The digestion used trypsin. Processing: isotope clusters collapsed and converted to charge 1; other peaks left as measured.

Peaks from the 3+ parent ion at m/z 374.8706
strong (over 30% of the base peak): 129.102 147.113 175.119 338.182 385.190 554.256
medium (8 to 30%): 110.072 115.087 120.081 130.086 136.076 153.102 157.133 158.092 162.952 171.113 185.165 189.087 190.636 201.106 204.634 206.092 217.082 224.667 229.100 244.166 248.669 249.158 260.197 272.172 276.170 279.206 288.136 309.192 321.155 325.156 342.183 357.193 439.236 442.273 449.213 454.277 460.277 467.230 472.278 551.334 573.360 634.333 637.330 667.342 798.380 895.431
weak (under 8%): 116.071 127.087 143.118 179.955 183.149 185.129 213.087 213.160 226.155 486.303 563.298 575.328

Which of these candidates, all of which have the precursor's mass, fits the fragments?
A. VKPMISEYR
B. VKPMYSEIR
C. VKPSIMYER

A
Matched b and y ion counts: 7 for A, 4 for B and 4 for C.

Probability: 98%
Fragment assignments:
136.076 imm Y
158.092 y1-NH3
175.119 y1
276.170 b5-H2O++
321.155 y2-NH3
338.182 y2
342.183 int. PMI
357.193 int. KPM
439.236 b4-NH3
449.213 y3-H2O
467.230 y3
551.334 b5-H2O
554.256 y4
667.342 y5
798.380 y6
895.431 y7